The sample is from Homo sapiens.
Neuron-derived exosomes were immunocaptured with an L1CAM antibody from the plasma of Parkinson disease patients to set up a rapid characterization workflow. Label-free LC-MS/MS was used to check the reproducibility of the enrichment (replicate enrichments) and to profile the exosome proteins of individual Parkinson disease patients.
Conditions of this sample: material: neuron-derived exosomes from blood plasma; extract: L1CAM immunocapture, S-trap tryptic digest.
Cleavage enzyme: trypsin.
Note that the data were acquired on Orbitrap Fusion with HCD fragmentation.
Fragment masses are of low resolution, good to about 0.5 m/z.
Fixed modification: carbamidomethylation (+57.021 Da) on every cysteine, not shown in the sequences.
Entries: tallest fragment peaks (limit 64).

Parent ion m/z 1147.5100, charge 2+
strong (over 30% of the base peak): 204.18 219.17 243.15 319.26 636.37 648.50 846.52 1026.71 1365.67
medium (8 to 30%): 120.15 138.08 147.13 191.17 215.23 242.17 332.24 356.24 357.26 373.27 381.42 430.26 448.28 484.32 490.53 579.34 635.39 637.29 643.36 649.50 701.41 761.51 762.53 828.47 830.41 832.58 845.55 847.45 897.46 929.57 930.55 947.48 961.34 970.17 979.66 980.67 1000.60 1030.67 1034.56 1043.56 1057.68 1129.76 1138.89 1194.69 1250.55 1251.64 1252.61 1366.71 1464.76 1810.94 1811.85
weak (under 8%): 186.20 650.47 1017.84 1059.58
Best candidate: LELQGCEVNGCSTPLGMEN(deam)GK
Assignment confidence: 0.99
PTMs: deamidation on N19
Elemental formula: C92H152N26O36S3
Calculated mass: 2293.0025 Da
Precursor mass error: +1.3 ppm
Matched intensity: 58%
Cleavages seen: 17 of 20
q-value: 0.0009
From protein: Coagulation factor V (F5, P12259)
Location: 2056-2076
Order not fixed by the main ion series: L1-E2, G5-C6, P14-L15
Marked peaks:
- y1, 147.13
- y2-H2O, 186.20
- y2, 204.18
- a2, 215.23
- b2, 243.15
- y3, 319.26
- b3, 356.24
- y4-H2O, 430.26
- y4, 448.28
- b4, 484.32
- y5, 579.34
- y6, 636.37
- y6 iso1, 637.29
- b6, 701.41
- y8-H2O, 828.47
- b7, 830.41
- y8, 846.52
- y8 iso1, 847.45
- b8, 929.57
- y9, 947.48
- y18 2+, 970.17
- y19 2+, 1026.71
- y10, 1034.56
- b9, 1043.56
- prec-H2O 2+, 1138.89
- y11, 1194.69
- y12, 1251.64
- y12 iso1, 1252.61
- y13, 1365.67
- y13 iso1, 1366.71
- y14, 1464.76
- y17, 1810.94
- y17 iso1, 1811.85